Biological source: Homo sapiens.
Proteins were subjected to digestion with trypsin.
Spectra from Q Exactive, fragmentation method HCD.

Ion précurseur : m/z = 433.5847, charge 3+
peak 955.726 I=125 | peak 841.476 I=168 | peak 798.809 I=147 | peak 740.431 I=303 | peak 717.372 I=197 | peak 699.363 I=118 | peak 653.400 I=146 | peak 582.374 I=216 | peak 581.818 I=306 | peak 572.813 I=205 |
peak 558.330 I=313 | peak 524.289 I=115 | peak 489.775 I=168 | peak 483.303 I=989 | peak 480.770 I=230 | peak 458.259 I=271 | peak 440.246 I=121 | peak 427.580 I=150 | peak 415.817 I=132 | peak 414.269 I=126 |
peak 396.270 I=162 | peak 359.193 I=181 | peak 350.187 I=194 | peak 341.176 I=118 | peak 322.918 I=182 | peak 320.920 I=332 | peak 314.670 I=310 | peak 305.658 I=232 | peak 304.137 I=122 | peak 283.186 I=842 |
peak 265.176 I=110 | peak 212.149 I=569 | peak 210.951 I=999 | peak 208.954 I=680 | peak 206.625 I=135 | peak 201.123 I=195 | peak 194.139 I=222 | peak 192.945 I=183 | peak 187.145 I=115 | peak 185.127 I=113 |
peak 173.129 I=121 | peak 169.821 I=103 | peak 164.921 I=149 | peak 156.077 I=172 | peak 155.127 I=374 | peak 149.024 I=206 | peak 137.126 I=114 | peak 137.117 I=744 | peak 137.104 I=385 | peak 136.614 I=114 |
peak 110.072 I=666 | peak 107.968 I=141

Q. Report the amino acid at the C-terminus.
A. K, that is, lysine.

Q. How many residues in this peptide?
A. Its length is 13 residues.

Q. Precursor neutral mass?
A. The m/z less the proton mass (1.00728), all multiplied by 3, is 1297.732 Da.

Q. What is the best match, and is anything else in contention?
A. K(+8.01)PSHTSAVSIAGK(+8.01)
Conf.: high

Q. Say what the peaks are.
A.
110.07,immonium H
137.12,y(1)-H2O
155.13,y(1)
173.13,internal-SI-CO
185.13,internal-IA
194.14,y(2)-H2O
201.12,internal-SI
212.15,y(2)
265.18,y(3)-H2O
283.19,y(3)
314.67,b(6)-H2O^2
350.19,b(7)-H2O^2
359.19,b(7)^2
396.27,y(4)
427.58,precursor-H2O^3
440.25,b(4)-H2O
458.26,b(4)
480.77,y(10)-H2O^2
483.30,y(5)
489.78,y(10)^2
524.29,y(11)-H2O^2
572.81,b(12)^2
581.82,y(12)^2
582.37,y(6)
653.40,y(7)
699.36,b(7)-H2O
717.37,b(7)
740.43,y(8)
841.48,y(9)